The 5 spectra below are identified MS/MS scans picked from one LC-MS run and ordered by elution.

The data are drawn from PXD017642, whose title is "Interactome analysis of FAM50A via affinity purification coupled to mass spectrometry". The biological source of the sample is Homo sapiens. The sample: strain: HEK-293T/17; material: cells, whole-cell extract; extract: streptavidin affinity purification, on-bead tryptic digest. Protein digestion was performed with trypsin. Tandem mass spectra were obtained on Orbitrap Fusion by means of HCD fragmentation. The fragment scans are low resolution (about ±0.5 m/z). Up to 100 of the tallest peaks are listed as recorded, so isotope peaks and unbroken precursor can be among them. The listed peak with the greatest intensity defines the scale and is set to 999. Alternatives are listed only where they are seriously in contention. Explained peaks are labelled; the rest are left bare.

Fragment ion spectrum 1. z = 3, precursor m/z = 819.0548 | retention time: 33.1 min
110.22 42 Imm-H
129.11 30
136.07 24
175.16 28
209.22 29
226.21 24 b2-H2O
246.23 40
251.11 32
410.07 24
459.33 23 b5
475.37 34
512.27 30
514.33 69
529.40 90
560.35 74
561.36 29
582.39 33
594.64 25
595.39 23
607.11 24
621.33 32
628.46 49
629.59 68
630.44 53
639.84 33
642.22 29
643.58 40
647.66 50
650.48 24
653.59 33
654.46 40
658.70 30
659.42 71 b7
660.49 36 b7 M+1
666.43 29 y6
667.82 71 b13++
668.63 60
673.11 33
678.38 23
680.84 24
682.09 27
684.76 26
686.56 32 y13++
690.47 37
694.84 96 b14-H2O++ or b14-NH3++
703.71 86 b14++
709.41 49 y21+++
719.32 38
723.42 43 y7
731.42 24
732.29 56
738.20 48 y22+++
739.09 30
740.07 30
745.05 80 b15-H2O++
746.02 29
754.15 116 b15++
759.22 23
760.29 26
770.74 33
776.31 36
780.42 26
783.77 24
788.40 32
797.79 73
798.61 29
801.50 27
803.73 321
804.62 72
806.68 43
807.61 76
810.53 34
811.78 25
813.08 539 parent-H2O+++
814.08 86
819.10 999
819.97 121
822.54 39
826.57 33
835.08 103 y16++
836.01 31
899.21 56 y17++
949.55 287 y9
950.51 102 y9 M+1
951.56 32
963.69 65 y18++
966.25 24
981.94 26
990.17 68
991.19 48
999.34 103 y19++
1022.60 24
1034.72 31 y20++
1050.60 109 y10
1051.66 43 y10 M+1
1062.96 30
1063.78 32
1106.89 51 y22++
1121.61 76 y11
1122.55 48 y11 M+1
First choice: ENSGAAEKPVTIHATPEGTSEACR, 90%

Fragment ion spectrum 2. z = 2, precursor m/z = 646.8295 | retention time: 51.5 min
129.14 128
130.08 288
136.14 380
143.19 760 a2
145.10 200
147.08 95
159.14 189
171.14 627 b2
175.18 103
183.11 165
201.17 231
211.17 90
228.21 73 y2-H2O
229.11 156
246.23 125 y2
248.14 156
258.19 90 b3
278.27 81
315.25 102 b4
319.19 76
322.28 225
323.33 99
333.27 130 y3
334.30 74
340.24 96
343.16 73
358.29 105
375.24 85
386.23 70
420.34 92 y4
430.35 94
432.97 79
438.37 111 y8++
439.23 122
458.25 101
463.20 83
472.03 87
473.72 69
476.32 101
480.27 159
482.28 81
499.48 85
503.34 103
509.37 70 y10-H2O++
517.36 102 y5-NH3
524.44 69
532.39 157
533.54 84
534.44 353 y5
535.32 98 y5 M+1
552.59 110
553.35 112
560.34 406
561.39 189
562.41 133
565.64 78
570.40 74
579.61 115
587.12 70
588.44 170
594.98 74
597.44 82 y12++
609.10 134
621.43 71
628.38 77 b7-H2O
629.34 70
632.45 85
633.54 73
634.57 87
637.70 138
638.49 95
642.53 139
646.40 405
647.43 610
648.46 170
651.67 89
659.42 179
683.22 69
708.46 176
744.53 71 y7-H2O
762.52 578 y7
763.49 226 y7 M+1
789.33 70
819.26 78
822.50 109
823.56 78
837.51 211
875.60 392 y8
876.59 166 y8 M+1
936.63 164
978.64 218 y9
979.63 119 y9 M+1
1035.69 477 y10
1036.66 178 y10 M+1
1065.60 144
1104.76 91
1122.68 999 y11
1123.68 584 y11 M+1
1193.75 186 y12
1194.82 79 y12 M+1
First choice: VASGCLDINSSVK, 90%

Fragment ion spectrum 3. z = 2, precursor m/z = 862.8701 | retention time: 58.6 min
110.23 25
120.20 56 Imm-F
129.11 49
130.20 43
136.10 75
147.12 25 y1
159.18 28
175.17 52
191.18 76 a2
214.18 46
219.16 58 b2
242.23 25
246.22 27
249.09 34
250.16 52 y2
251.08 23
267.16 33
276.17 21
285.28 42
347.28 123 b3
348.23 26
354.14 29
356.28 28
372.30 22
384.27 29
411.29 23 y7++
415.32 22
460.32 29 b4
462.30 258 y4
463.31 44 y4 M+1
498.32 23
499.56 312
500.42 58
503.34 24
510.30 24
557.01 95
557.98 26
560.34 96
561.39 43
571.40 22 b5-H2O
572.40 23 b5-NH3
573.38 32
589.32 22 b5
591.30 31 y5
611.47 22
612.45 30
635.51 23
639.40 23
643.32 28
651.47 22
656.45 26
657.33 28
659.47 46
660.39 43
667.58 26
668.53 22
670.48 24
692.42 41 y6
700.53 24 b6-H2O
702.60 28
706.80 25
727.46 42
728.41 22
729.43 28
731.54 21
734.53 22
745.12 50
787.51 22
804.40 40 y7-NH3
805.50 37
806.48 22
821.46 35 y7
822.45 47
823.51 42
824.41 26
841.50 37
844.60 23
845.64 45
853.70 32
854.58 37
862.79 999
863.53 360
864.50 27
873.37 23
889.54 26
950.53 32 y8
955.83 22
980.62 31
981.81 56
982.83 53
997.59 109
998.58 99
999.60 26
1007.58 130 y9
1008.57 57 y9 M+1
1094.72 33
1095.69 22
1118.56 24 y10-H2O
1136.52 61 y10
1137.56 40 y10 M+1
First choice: AFQLEEGEETEPDCK, 90%

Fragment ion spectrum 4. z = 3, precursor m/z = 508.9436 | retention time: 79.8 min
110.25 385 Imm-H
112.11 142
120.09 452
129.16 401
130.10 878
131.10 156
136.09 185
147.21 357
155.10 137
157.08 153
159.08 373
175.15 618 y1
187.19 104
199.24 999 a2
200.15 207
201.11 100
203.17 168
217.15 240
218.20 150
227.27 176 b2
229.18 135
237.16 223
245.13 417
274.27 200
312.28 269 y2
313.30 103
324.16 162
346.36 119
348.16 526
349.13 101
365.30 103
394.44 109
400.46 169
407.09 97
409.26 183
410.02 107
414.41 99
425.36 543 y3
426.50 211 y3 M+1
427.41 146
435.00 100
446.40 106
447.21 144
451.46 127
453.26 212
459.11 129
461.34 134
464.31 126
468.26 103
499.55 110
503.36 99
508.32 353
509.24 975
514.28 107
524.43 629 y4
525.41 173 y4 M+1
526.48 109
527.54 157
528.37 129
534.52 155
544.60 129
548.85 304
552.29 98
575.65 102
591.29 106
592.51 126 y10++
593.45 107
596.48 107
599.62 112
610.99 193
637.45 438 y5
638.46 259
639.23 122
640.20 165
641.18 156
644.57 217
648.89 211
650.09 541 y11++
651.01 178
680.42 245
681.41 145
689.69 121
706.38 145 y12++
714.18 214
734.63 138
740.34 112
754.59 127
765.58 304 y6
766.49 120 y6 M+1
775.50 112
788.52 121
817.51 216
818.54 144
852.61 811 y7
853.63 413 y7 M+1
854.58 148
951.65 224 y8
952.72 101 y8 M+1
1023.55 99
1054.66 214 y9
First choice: LIDECVSQIVLHR, 90%

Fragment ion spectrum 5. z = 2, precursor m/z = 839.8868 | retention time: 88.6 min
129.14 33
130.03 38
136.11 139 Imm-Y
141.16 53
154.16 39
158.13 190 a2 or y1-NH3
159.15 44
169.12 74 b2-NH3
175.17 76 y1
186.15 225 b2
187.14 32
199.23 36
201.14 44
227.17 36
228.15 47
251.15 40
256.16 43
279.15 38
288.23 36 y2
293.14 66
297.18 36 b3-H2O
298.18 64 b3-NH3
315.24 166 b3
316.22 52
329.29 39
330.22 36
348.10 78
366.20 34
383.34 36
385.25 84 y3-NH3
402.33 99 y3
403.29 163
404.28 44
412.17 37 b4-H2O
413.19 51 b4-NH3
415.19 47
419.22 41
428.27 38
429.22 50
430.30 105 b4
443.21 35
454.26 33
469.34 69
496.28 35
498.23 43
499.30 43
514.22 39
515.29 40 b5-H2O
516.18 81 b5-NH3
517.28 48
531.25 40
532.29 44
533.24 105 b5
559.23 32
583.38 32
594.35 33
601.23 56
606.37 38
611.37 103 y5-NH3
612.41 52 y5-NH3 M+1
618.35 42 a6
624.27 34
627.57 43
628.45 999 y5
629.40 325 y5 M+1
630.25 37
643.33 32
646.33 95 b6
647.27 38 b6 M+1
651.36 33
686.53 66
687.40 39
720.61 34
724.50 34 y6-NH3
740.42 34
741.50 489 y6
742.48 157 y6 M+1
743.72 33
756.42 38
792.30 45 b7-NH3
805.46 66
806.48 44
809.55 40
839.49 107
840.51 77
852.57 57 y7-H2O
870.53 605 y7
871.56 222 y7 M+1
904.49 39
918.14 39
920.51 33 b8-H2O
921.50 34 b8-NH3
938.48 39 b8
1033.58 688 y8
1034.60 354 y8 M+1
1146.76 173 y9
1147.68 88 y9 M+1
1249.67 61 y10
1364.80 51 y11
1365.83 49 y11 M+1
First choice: NAEDCLYELPENIR, 90%